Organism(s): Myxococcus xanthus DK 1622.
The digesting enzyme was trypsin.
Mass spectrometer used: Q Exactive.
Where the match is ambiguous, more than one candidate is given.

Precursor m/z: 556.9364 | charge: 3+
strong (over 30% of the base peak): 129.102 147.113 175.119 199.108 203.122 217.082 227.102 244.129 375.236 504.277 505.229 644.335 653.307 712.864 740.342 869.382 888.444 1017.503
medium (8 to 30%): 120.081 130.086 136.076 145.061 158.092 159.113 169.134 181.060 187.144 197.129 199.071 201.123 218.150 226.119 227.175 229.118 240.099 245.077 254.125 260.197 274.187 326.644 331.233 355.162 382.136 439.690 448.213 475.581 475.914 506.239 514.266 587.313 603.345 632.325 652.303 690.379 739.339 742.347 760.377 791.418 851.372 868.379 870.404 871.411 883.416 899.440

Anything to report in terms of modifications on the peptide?
No reportable modification.

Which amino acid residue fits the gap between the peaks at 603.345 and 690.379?
A residue mass of 87.032, that of serine (S), matches the observed gap of 87.034.

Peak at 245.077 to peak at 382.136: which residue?
The gap equals 137.059 and corresponds to histidine (H), which has a residue mass of 137.059.

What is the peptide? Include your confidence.
DEHNRPETSVESLR
Confidence: confident, 99%

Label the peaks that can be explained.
{"y1": 175.119, "y11^2": 644.335, "y12^2": 712.864, "y4": 504.277, "a2": 217.082, "y3": 375.236, "y4-17^2": 244.129, "y12^3+i": 475.914, "b13-17^2": 739.339, "y6": 690.379, "y12^3": 475.581, "y7": 791.418, "y5": 603.345, "y10^2": 587.313, "b3": 382.136, "b5^2": 326.644, "y1-17": 158.092, "b7^2": 439.690, "b2": 245.077}